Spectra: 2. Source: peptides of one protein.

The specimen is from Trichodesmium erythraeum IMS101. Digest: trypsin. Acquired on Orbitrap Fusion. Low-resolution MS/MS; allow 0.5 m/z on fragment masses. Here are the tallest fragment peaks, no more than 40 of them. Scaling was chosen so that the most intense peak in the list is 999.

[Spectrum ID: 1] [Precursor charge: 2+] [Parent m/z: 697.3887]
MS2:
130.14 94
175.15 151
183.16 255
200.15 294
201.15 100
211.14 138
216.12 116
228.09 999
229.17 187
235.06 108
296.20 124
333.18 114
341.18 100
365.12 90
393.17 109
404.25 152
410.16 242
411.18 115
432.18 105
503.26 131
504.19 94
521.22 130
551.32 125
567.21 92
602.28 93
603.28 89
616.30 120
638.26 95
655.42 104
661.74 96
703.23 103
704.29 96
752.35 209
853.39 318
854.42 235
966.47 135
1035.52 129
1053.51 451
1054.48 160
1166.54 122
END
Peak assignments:
y3 333.18
y4 404.25
y5 551.32
y6 638.26
y7 752.35
y8 853.39
y9 966.47
y10 1053.51
y11 1166.54
b2 228.09
b3 341.18
y1-NH3 130.14
y2-H2O 216.12
y10-H2O 1035.52
b2-NH3 211.14
b4-H2O 410.16
a2 200.15
y10+i 1054.48
First choice: LNISITNSFAVSK
Probability correct: 99%

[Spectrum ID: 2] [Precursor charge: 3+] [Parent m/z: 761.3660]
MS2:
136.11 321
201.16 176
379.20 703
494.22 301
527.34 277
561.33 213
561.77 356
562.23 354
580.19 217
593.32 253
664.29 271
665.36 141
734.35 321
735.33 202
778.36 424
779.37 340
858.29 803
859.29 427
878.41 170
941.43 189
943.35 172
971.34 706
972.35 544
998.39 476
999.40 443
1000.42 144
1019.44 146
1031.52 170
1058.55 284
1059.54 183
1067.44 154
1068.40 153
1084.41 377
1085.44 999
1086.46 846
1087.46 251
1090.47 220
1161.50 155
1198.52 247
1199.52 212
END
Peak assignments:
y3 379.20
y4 494.22
y5 593.32
y6 664.29
y7 778.36
y8 941.43
y9 998.39
y10 1085.44
y11 1198.52
b5 580.19
b7 858.29
b8 971.34
b9 1084.41
b5-H2O 562.23
a8 or b17-H2O^2 943.35
b9-NH3 or y10-H2O 1067.44
immonium Y 136.11
y6+i 665.36
b7+i 859.29
b8+i 972.35
y10+i 1086.46
y11+i 1199.52
First choice: AHNQEYDLLLSGYNAVDFGR
Probability correct: 99%

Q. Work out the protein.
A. Glycosyl transferase, group 1 (Tery_2524, Q111U5).

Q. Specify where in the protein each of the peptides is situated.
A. AHNQEYDLLLSGYNAVDFGR (108-127), LNISITNSFAVSK (158-170).

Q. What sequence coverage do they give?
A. Covered residues: 33/392 (8%).